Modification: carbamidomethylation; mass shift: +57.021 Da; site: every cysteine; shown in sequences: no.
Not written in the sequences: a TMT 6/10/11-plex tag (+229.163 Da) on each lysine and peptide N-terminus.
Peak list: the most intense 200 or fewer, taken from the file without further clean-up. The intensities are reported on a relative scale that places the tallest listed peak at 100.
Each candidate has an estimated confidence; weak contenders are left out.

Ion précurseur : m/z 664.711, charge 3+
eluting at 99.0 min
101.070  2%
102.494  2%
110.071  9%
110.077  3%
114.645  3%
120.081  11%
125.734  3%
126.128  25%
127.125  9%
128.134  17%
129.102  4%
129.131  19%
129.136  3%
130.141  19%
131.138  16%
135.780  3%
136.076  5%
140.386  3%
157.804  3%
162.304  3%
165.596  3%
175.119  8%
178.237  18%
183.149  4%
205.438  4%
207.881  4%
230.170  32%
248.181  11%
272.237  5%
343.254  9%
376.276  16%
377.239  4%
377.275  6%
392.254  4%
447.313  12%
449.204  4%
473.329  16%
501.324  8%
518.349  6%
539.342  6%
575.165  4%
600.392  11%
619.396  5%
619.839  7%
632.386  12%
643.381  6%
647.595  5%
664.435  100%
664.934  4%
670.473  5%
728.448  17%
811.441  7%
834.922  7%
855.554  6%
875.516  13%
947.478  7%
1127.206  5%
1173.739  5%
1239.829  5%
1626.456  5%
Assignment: ISAVQFPESANTAAK [99%]
Modifications: only the fixed ones | Calculated mass: 1991.1093 Da | Cleavages seen: 9 of 14 | Taxon: Felis catus | Neutral mass: 1991.111 Da
Fragment ions: 376.276 y1, 447.313 y2, 518.349 y3, 619.396 y4, 343.254 b1, 501.324 b3, 600.392 b4, 728.448 b5, 875.516 b6, 473.329 a3, 101.070 imm. Q, 120.081 imm. F, 230.170 cleaved tag, 126.128 reporter, 127.125 reporter, 128.134 reporter, 129.131 reporter, 129.136 reporter, 130.141 reporter, 131.138 reporter, 377.275 y1 isotope

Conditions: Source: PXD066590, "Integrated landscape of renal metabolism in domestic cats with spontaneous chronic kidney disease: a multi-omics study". Species sampled: Felis catus. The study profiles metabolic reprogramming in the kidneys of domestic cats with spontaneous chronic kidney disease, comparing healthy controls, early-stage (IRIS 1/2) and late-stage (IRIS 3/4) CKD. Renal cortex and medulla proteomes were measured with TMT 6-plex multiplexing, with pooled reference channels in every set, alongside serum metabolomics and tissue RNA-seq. The digestion used trypsin. The spectra were recorded on Orbitrap Fusion Lumos.